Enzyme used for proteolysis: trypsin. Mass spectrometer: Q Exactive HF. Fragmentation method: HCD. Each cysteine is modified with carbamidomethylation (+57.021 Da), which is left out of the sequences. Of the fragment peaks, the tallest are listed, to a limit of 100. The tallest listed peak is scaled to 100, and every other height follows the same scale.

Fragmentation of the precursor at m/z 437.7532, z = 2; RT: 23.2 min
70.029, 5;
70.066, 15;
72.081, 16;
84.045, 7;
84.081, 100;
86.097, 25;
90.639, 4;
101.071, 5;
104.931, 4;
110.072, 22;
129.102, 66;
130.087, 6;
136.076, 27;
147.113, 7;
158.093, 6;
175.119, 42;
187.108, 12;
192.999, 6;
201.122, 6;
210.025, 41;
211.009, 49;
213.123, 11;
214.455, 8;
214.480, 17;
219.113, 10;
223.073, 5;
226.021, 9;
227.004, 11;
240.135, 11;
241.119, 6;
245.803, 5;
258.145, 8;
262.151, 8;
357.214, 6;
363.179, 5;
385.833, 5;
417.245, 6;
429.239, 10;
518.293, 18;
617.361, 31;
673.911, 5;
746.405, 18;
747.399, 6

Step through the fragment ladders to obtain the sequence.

For precursor m/z 437.7532 and charge 2+: neutral mass 873.492 Da.

y ladder as read from the C-terminus, with water plus a proton (19.018) as the base:
y1 175.119: +156.101 = R
y3 417.245: +242.126 = a mass that would fit E + L/I, or K + N
y4 518.293: +101.048 = T
y5 617.361: +99.068 = V
y6 746.405: +129.044 = E
From the end of the y ladder to the whole peptide (MH+): 128.09 = K

From the N-terminus, the b series, with one proton (1.007) as its origin:
b2 258.145: +257.138 = a mass that would fit E + K, or R + T
b3 357.214: +99.069 = V

Putting the steps together: KEVT[gap 242.126]R. This is not a full sequence.

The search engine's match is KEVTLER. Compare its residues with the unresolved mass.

242.126 = LE (calculated 242.127)
Its calculated mass is 873.492 Da, and the precursor gives 873.492.

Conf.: high, 99%
Peak labels: imm V at 72.081, imm E-18 at 84.045, imm K-17 at 84.081, imm L/I at 86.097, y1-17 at 158.093, y1 at 175.119, b2-18 at 240.135, b2-17 at 241.119, b2 at 258.145, b3 at 357.214, y3 at 417.245, prec-17^2+ at 429.239, y4 at 518.293, y5 at 617.361, y6 at 746.405